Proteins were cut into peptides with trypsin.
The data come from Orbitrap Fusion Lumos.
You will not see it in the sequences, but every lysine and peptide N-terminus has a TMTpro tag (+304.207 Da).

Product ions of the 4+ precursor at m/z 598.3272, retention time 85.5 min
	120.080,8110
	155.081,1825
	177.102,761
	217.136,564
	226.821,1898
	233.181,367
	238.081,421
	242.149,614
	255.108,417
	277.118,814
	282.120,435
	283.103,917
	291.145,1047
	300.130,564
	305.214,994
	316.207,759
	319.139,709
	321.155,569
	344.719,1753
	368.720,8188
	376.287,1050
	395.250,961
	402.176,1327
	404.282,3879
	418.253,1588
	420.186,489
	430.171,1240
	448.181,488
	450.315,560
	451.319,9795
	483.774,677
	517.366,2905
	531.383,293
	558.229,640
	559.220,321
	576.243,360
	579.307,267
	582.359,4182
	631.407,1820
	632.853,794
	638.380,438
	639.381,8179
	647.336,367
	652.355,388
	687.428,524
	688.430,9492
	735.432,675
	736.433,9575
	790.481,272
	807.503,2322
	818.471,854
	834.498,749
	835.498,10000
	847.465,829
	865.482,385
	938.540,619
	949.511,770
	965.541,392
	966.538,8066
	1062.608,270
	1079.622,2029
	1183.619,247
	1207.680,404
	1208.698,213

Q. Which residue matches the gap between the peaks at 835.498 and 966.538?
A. Taking the difference yields 131.040, in agreement with methionine (M), residue mass 131.040.

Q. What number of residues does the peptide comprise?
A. A total of 17 residues.

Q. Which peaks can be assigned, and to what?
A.
y1: 451.319
y2: 582.359
y3: 639.381
y4: 736.433
y4²⁺: 368.720
y5: 865.482
b1: 404.282
b2: 517.366
b3: 631.407
b4: 688.430
b5: 835.498
b6: 966.538
b7: 1079.622
b8: 1207.680
y5-H2O: 847.465
y10-H2O²⁺: 647.336
b5-NH3: 818.471
b6-NH3: 949.511
a1: 376.287
a5: 807.503
a6: 938.540
int PG: 155.081
int IQ: 242.149
int FE: 277.118
int QGGG: 300.130
int NGF: 319.139
immonium F: 120.080
intact tag: 305.214

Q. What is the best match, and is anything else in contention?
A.
#1 VINGFMIQGGGFEPGMK: 99%

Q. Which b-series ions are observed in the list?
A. b1, b2, b3, b4, b5, b6, b7 and b8.

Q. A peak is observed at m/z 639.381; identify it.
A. m/z 639.381 is y3: the last 3 residues (GMK), charge 1+.

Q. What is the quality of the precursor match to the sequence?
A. Computed m/z 598.3269, giving +0.6 ppm error.